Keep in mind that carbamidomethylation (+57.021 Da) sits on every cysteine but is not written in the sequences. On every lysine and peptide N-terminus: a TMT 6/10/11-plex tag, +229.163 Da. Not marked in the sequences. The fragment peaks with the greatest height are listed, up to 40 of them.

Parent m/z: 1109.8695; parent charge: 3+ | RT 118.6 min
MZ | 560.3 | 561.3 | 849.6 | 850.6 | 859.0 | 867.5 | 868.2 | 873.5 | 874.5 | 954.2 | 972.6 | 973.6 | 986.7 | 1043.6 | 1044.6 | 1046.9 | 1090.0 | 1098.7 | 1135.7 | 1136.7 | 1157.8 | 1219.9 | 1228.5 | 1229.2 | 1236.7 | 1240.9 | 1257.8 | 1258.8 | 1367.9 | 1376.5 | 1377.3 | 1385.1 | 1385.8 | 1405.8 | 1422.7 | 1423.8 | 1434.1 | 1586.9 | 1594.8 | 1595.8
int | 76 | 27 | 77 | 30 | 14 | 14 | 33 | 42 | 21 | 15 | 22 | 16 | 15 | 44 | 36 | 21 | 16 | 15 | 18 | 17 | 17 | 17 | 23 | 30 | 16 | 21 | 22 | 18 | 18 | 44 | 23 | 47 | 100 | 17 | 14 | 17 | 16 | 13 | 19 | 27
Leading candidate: NTDPTDVYTWGDNTNFTLGHGSQNSK
Assignment confidence: probable
Modifications: only the fixed ones
Error: +0.6 ppm
Matched intensity: 64%
Source protein: Inhibitor of Bruton tyrosine kinase (IBTK, Q9P2D0)
What each peak is: 560.3 -> b3, 561.3 -> b3 isotope, 849.6 -> y6, 850.6 -> y6 isotope, 867.5 -> y14^2+, 873.5 -> b6, 874.5 -> b6 isotope, 972.6 -> b7, 973.6 -> b7 isotope, 986.7 -> y7, 1043.6 -> y8, 1044.6 -> y8 isotope, 1046.9 -> y17^2+, 1135.7 -> b8, 1136.7 -> b8 isotope, 1228.5 -> y20^2+, 1236.7 -> b9, 1257.8 -> y10, 1258.8 -> y10 isotope, 1376.5 -> b23^2+, 1385.1 -> y23^2+, 1405.8 -> b10-NH3, 1422.7 -> b10, 1594.8 -> b12

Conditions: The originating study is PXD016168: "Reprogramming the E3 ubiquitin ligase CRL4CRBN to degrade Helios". Organism(s): Homo sapiens. The sample: run type: fraction series; strain: Jurkat; material: cells; health: T-cell acute lymphoblastic leukemia cell line; time: 4 hours; tmt channels: vehicle (DMSO) x3, ALV1 1 µM, ALV2 1 µM; fraction: 16. Enzyme: trypsin. The fragmentation method was CID, and the measurements were made on Orbitrap Fusion Lumos. The fragment scans are low resolution (about ±0.5 m/z).